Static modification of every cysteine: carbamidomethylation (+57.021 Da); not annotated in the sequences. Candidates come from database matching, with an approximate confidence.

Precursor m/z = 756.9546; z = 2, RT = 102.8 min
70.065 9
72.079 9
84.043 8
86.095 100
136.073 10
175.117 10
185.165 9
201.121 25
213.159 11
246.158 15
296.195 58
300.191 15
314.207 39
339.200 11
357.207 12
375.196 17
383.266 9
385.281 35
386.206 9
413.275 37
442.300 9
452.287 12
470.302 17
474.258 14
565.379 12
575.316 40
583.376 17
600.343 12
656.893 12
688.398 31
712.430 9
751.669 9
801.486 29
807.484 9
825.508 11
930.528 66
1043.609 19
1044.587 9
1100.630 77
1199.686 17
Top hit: ISLVGIEILTVEAR (prob. 0.99)
Elemental formula: C68H121N17O21 | Calculated monoisotopic mass: 1511.8923 Da | Precursor error: +1.6 ppm | Explained intensity: 90% | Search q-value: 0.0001 | Protein: Gas vesicle protein A (gvpA, P23761) | Protein positions: 29-42 | Organism: Haloferax mediterranei | Order not fixed by the main ion series: I1-S2, T10-V11
Fragment matches:
70.065 9 unknown
72.079 9 imm. V
84.043 8 unknown
86.095 100 imm. L/I
136.073 10 unknown
175.117 10 y1
185.165 9 int. LV-CO
201.121 25 b2
213.159 11 int. LV
246.158 15 y2
296.195 58 b3-H2O
300.191 15 int. SLV
314.207 39 b3
339.200 11 unknown
357.207 12 unknown
375.196 17 y3
383.266 9 int. LVGI
385.281 35 a4
386.206 9 unknown
413.275 37 b4
442.300 9 a5
452.287 12 b5-H2O
470.302 17 b5
474.258 14 unknown
565.379 12 b6-H2O
575.316 40 y5
583.376 17 b6
600.343 12 y11(2+)
656.893 12 y12(2+)
688.398 31 y6
712.430 9 b7
751.669 9 unknown
801.486 29 y7
807.484 9 b8-H2O
825.508 11 b8
930.528 66 y8
1043.609 19 y9
1044.587 9 unknown
1100.630 77 y10
1199.686 17 y11

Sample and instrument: Sampled organism(s): Haloferax mediterranei ATCC 33500. Membrane pellet solubilised with Triton X-100, enriched by DEAE-Sepharose then Q-Sepharose; TCA precipitation, reduction, alkylation, trypsin in-solution digestion, C18 desalting; Agilent 1290 LC with AdvanceBio peptide mapping column, 6550 QTOF, positive ESI, Auto MS/MS top 20. The sample: strain: R-4 (ATCC 33500); material: membrane fraction (detergent micelles); genotype: wild type; treatment: anaerobic with 50 mM nitrate (denitrifying); time: 6 days anaerobic incubation; medium: 20% salt water with 0.5% yeast extract; extract: Triton X-100 solubilised membrane proteins; method: reversed-phase peptide LC, positive ESI QTOF, Auto MS/MS. The peptides result from digestion with trypsin. MS2 fragmentation method: CID.